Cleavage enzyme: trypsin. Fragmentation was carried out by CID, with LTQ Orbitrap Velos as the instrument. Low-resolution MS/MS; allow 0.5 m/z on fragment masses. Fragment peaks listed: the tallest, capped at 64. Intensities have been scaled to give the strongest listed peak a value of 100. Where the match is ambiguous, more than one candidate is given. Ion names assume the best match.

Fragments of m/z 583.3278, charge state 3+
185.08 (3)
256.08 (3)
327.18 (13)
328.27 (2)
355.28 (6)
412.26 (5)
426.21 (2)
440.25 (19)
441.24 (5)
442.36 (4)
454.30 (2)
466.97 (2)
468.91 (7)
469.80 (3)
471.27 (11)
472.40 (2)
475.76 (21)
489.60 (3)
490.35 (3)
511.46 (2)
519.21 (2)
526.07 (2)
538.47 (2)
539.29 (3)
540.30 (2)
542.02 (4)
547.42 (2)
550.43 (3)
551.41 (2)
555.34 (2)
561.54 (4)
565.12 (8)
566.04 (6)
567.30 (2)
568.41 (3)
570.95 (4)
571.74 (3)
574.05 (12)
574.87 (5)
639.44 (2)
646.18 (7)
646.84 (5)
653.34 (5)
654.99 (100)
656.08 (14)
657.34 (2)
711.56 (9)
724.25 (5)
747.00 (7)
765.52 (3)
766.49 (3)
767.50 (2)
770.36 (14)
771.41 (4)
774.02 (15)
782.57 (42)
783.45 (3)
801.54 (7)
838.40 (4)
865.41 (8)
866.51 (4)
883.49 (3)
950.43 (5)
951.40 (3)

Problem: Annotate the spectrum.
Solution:
471.27: y4
770.36: y7 +NAN
883.49: y8 +I
654.99: y12²⁺
711.56: y13²⁺ +I
747.00: y14²⁺ +A
782.57: y15²⁺ +A
185.08: b2 +AI
256.08: b3 +A
327.18: b4 +A
440.25: b5 +I
865.41: b9
567.30: y5-H2O
441.24: b5 isotope
472.40: y4 isotope
771.41: y7 isotope
866.51: b9 isotope

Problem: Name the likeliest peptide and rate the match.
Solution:
#1 AIAAIPQAEINANPNIK (confident, 99%)